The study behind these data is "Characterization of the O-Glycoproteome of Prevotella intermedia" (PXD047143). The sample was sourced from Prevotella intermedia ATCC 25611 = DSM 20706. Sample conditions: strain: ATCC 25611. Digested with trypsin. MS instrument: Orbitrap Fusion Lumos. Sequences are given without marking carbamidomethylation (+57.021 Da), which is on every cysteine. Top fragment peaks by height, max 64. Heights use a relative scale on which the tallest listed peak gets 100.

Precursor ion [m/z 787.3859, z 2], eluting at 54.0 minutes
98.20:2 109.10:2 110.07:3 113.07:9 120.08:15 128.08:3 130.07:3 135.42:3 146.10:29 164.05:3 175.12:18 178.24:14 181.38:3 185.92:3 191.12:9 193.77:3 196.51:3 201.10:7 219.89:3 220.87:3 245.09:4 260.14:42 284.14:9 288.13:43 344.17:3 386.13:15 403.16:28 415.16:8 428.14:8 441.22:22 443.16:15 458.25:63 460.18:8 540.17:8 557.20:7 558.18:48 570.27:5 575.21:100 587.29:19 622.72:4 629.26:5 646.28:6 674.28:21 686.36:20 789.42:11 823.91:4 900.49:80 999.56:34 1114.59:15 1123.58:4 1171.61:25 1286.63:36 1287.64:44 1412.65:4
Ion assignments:
  175.12 y1+
  458.25 y3+
  587.29 y4+
  686.36 y5+
  900.49 y7+
  999.56 y8+
  1114.59 y9+
  1171.61 y10+
  1286.63 y11+
  288.13 b2+
  403.16 b3+
  460.18 b4+
  575.21 b5+
  674.28 b6+
  344.17 y2-NH3+
  441.22 y3-NH3+
  570.27 y4-NH3+
  386.13 b3-NH3+
  443.16 b4-NH3+
  557.20 b5-H2O+
  558.18 b5-NH3+
  146.10 a1+
  260.14 a2+
  646.28 a6+
  284.14 int PW
  120.08 imm F
  1287.64 y11+ isotope
Hits:
* [Delta:H(2)C(2)]-FNDGDVITVEPWR 80%
* another sequence or form 20%
Neutral mass: 1572.757 Da